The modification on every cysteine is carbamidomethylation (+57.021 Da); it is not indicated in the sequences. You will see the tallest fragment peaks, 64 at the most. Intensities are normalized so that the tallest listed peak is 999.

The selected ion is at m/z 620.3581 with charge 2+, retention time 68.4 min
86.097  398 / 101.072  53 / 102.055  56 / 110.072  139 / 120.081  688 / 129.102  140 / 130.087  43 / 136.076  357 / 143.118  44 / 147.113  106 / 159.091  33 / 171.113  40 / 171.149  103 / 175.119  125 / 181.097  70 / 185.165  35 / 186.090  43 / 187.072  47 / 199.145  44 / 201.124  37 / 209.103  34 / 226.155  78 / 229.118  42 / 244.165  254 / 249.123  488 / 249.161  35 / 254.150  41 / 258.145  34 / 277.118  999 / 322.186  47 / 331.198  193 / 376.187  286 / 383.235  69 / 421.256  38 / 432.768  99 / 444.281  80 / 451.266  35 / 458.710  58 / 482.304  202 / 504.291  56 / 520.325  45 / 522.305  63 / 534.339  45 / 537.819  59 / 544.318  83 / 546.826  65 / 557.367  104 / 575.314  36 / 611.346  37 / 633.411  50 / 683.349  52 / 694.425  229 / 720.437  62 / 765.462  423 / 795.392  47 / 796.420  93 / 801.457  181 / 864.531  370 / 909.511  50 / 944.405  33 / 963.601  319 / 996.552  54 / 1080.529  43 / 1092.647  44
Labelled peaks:
y1	147.113
y2	244.165
y3	331.198
y4	444.281
y5	557.367
y6	694.425
y7	765.462
y7(2+)	383.235
y8	864.531
y8(2+)	432.768
y9	963.601
y9(2+)	482.304
y10	1092.647
y10(2+)	546.826
b2	277.118
b3	376.187
b6	683.349
b8	909.511
b9	996.552
y1-18	129.102
y1-17	130.087
y2-18	226.155
y10-18(2+)	537.819
a2	249.123
internal VA-28	143.118
internal VA	171.113
internal VV-28	171.149
internal VV	199.145
internal LS	201.124
internal AH	209.103
internal EV	229.118
internal AHL	322.186
internal VAHL	421.256
internal HLLS	451.266
imm(L/I)	86.097
imm(E)	102.055
imm(H)	110.072
imm(F)	120.081
Matches: {"FEVVAHLLSPK": "confident, 99%"}
Theoretical neutral mass: 1238.7023 Da
Error: -0.5 ppm
Intensity explained: 78%
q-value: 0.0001
From protein: NADH-quinone oxidoreductase subunit C (nuoC, A0A3G8M2V6)
Residues: 72-82
Measured neutral mass: 1238.702 Da

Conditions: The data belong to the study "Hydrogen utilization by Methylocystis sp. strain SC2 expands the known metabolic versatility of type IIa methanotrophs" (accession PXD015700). The sample material stems from Methylocystis hydrogenophila. Sample conditions: strain: SC2; material: cells. Enzymatic digestion was performed using trypsin. Acquisition was done on Q Exactive.